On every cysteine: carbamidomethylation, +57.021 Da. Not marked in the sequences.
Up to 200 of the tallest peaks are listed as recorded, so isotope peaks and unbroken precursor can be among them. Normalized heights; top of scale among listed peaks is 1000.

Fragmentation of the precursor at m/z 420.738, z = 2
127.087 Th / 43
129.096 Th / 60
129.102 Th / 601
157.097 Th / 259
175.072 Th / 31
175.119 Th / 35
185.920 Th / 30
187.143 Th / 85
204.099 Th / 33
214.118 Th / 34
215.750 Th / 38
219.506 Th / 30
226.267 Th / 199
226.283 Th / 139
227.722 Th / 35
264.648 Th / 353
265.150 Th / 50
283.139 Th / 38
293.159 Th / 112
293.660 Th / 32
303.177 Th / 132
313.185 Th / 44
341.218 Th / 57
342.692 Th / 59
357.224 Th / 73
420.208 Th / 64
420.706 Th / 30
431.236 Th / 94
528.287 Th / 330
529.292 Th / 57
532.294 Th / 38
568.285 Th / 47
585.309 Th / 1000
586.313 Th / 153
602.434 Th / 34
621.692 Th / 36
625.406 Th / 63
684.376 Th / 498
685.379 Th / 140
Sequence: LAAGPGAAGR [0.99]
Mods: none
Chemical formula: C35H61N13O11
Matched intensity: 48%
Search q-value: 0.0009
Observed mass: 839.461 Da
Order not fixed by the main ion series: L1-A3, G6-A7, A8-G9
Interpreted peaks:
y1: 175.119
y6++: 264.648
y6++ isotope: 265.150
internal AGPG: 283.139
y7++: 293.159
y7++ isotope: 293.660
y3: 303.177
b4: 313.185
y5: 431.236
y6: 528.287
y6 isotope: 529.292
y7-NH3: 568.285
y7: 585.309
y7 isotope: 586.313

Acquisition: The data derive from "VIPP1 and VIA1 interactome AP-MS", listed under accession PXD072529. Species listed for the study: Synechocystis sp. PCC 6803 and Chlamydomonas reinhardtii. Sample conditions: extract: co-immunoprecipitation eluate, in-gel trypsin digest. Proteins were proteolysed with trypsin. Fragmentation by HCD.